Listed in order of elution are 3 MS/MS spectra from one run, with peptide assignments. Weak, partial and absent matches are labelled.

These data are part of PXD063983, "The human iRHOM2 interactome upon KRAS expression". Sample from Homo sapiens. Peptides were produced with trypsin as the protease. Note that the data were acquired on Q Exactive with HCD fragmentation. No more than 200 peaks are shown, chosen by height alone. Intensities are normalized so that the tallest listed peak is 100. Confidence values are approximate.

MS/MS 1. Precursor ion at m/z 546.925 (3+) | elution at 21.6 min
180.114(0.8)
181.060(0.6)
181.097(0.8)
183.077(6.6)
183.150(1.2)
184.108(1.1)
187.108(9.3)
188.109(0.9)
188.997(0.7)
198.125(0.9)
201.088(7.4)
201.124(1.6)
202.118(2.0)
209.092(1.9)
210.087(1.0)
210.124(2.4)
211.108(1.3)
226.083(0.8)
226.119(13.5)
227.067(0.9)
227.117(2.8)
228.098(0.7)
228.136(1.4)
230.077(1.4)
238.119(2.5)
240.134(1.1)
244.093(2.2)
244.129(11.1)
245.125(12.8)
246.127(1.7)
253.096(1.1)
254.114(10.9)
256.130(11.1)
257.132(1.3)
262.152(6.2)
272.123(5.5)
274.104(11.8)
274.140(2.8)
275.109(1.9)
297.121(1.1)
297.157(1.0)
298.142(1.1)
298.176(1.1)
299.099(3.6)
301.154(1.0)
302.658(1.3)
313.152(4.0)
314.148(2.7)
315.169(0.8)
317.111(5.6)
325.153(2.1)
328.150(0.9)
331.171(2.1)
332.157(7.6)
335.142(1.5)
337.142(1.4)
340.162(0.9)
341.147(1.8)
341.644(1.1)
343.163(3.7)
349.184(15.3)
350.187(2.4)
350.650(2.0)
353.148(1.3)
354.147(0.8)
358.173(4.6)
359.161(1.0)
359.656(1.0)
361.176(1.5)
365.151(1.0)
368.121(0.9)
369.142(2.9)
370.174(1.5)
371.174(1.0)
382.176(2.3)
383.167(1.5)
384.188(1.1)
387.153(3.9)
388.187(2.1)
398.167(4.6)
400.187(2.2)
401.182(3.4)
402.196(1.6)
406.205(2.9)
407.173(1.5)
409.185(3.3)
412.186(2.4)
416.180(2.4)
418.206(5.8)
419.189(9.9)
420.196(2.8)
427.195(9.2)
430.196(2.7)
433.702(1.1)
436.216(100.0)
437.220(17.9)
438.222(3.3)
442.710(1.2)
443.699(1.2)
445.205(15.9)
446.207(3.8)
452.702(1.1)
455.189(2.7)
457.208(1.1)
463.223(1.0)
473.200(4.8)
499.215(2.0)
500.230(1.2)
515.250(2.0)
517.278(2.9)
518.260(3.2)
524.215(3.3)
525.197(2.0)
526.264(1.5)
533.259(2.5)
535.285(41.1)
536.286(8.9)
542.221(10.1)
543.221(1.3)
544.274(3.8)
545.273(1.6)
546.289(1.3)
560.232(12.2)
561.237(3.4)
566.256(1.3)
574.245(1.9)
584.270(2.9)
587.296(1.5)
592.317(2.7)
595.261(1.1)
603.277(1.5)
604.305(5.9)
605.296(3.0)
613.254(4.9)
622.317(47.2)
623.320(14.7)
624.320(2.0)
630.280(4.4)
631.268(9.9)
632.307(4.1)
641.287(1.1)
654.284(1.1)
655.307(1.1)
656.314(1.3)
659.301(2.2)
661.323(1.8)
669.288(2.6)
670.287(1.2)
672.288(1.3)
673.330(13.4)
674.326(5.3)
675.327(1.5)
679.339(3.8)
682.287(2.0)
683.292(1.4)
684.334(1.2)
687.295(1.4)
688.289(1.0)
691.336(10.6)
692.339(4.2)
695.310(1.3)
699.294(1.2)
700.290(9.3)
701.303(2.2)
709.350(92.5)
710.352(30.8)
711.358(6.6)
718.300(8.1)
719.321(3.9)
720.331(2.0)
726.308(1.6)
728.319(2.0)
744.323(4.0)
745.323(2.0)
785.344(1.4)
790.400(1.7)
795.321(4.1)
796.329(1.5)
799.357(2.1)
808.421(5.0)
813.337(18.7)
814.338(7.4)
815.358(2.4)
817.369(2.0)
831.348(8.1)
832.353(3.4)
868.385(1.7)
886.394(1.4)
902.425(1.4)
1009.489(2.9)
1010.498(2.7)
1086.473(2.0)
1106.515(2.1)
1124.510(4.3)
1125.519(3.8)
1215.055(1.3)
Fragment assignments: 262.152 y(2) +SR | 349.184 y(3) +S | 436.216 y(4) +S | 535.285 y(5) +V | 622.317 y(6) +S | 709.350 y(7) +S | 808.421 y(8) +V | 1009.489 y(11) +GGS | 630.280 b(6) | 687.295 b(7) +G | 744.323 b(8) +G | 831.348 b(9) +S | 416.180 b(9)++ | 245.125 y(2)-NH3 | 331.171 y(3)-H2O | 332.157 y(3)-NH3 | 418.206 y(4)-H2O | 419.189 y(4)-NH3 | 517.278 y(5)-H2O | 518.260 y(5)-NH3 | 604.305 y(6)-H2O | 605.296 y(6)-NH3 | 302.658 y(6)-H2O++ | 691.336 y(7)-H2O | 790.400 y(8)-H2O | 1106.515 y(12)-NH3 | 499.215 b(5)-NH3 | 613.254 b(6)-NH3 | 669.288 b(7)-H2O | 726.308 b(8)-H2O | 813.337 b(9)-H2O | 407.173 b(9)-H2O++ | 457.208 b(10)-NH3++ | 500.230 b(11)-H2O++ | 1086.473 b(12)-H2O | 202.118 a(3) | 187.108 internal SV | 226.119 internal GSV-H2O | 244.129 internal GSV | 256.130 internal SVS-H2O | 274.104 internal SAD | 274.140 internal SVS | 358.173 internal ADK(+43.01) | 401.182 internal DK(+43.01)N | 445.205 internal SADK(+43.01) | 188.109 internal SV iso1 | 246.127 y(2)-NH3 iso1 | 257.132 internal SVS-H2O iso1 | 275.109 internal SAD iso1 | 350.187 y(3) iso1 | 420.196 y(4)-NH3 iso1 | 437.220 y(4) iso1 | 438.222 y(4) iso2 | 446.207 internal SADK(+43.01) iso1 | 536.286 y(5) iso1 | 623.320 y(6) iso1 | 624.320 y(6) iso2 | 670.287 b(7)-H2O iso1 | 692.339 y(7)-H2O iso1 | 710.352 y(7) iso1 | 711.358 y(7) iso2 | 745.323 b(8) iso1 | 814.338 b(9)-H2O iso1 | 832.353 b(9) iso1 | 1010.498 y(11) iso1
Proposed sequence: ASADK(+43.01)NGGSVSSVSSSR [toss-up]; or (+43.01)-ASADKNGGSVSSVSSSR [toss-up]
Same sequence; the site is what is uncertain.
Neutral mass: 1637.753 Da

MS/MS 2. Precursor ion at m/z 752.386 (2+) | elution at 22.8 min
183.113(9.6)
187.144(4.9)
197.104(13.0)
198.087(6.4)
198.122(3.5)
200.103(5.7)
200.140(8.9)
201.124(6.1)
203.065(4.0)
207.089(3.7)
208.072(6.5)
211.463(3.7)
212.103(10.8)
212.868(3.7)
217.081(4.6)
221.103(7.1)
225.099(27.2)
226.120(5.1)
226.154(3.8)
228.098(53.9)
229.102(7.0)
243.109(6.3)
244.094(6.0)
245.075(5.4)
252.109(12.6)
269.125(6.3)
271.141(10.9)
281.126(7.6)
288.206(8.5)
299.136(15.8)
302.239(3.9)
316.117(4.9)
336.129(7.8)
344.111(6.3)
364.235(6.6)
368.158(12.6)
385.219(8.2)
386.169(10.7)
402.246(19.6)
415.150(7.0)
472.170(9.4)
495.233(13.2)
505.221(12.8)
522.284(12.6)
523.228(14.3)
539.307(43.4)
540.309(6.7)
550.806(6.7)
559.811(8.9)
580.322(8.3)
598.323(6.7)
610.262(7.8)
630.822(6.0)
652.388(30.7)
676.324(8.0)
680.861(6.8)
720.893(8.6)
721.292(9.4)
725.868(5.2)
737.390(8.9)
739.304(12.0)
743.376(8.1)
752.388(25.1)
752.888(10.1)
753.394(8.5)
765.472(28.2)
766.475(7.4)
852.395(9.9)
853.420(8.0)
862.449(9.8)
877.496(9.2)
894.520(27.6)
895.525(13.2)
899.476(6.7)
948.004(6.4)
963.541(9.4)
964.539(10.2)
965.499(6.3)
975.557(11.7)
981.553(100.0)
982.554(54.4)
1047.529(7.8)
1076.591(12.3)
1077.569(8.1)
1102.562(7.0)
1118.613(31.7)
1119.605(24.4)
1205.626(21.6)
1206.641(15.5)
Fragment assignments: 288.206 y(2) +LR | 402.246 y(3) +N | 539.307 y(4) +H | 652.388 y(5) +I | 765.472 y(6) +L | 894.520 y(7) +E | 981.553 y(8) +S | 1118.613 y(9) +H | 559.811 y(9)++ | 1205.626 y(10) +S | 228.098 b(3) +(+26.02)-SGG | 299.136 b(4) +A | 386.169 b(5) +S | 523.228 b(6) +H | 610.262 b(7) +S | 739.304 b(8) +E | 852.395 b(9) +L | 385.219 y(3)-NH3 | 522.284 y(4)-NH3 | 877.496 y(7)-NH3 | 963.541 y(8)-H2O | 964.539 y(8)-NH3 | 550.806 y(9)-H2O++ | 281.126 b(4)-H2O | 368.158 b(5)-H2O | 505.221 b(6)-H2O | 721.292 b(8)-H2O | 200.103 a(3) | 271.141 a(4) | 495.233 a(6) | 743.376 precursor-H2O++ | 752.388 precursor++ | 197.104 internal SH-CO | 207.089 internal SH-H2O | 217.081 internal SE | 225.099 internal SH | 252.109 internal HN | 364.235 internal LIH | 229.102 b(3) iso1 | 540.309 y(4) iso1 | 752.888 precursor++ iso1 | 753.394 precursor++ iso2 | 766.475 y(6) iso1 | 895.525 y(7) iso1 | 982.554 y(8) iso1
Proposed sequence: (+26.02)-SGGASHSELIHNLR [very likely]
Bond coverage: 10 of 13
Neutral mass: 1502.757 Da

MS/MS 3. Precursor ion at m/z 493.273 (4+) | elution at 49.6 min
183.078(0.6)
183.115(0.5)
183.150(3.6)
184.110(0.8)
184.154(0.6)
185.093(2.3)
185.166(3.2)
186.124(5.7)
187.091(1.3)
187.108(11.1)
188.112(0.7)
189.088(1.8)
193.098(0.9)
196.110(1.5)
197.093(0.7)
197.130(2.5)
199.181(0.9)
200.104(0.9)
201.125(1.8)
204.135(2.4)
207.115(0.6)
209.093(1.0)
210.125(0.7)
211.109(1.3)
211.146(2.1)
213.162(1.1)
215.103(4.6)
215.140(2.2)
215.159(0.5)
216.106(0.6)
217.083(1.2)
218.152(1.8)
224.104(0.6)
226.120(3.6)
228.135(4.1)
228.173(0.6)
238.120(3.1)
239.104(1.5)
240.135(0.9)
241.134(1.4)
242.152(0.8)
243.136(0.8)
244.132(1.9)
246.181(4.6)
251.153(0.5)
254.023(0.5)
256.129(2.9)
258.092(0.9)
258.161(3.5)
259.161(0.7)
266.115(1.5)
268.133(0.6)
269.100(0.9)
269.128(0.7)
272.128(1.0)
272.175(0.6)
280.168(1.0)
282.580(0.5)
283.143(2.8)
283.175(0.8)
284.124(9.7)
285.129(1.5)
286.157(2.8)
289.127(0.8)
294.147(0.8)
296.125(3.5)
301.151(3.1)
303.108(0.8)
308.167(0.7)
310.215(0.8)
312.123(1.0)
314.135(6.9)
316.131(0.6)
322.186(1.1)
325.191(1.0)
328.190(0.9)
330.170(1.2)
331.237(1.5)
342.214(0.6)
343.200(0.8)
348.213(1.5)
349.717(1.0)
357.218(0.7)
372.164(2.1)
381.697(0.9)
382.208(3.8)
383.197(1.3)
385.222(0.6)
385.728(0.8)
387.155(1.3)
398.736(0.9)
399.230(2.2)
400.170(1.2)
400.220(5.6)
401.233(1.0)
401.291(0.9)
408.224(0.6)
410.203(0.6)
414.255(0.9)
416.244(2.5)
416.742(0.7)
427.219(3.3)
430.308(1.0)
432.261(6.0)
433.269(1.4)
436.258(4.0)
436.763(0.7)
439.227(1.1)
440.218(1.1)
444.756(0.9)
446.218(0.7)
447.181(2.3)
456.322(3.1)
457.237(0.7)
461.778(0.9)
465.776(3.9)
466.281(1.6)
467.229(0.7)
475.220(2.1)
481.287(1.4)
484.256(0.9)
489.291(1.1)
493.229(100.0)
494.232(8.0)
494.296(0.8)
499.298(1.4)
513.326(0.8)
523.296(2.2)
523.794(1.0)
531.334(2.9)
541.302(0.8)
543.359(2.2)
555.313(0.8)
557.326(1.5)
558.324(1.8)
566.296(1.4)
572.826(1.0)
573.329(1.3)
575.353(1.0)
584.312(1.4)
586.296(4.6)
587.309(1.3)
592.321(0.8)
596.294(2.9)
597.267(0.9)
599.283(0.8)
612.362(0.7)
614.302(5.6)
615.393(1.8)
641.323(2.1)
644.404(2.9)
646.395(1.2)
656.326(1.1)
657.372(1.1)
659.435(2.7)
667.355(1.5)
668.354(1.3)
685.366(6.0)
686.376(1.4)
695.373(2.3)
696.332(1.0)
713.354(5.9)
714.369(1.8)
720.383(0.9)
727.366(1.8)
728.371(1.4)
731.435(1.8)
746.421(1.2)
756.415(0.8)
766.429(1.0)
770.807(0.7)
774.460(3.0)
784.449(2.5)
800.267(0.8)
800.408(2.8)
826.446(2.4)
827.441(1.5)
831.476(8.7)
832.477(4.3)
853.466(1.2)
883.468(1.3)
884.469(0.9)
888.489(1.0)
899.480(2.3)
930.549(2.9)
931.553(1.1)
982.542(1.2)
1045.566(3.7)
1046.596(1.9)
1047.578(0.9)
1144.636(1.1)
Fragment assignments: 246.181 y(2) +VK | 432.261 y(3) +W | 531.334 y(4) +V | 659.435 y(5) +K | 774.460 y(6) +D | 831.476 y(7) +G | 416.244 y(7)++ | 930.549 y(8) +V | 465.776 y(8)++ | 1045.566 y(9) +D | 523.296 y(9)++ | 1144.636 y(10) +V | 572.826 y(10)++ | 215.103 b(2) +VD | 400.220 b(3) +K(+57.02) | 584.312 b(5) +PS | 713.354 b(6) +E | 826.446 b(7) +I | 656.326 b(12)++ | 720.383 b(13)++ +K | 228.173 y(2)-H2O | 414.255 y(3)-H2O | 685.366 y(12)-NH3++ | 197.093 b(2)-H2O | 382.208 b(3)-H2O | 383.197 b(3)-NH3 | 240.135 b(4)-H2O++ | 566.296 b(5)-H2O | 696.332 b(6)-NH3 | 187.108 a(2) | 272.128 internal DVG | 296.125 internal PSE-H2O | 301.151 internal GDK | 314.135 internal PSE | 328.190 internal IVD | 330.170 internal SEI | 343.200 internal DKV | 387.155 internal DVGD | 427.219 internal PSEI | 641.323 internal PSEIVD | 188.112 a(2) iso1 | 216.106 b(2) iso1 | 416.742 y(7)++ iso1 | 466.281 y(8)++ iso1 | 523.794 y(9)++ iso1 | 573.329 y(10)++ iso1 | 832.477 y(7) iso1 | 931.553 y(8) iso1
Proposed sequence: VDK(+57.02)PSEIVDVGDKVWVK [toss-up]; or (+57.02)-VDKPSEIVDVGDKVWVK [long shot]
Same sequence; the site is what is uncertain.
Neutral mass: 1969.063 Da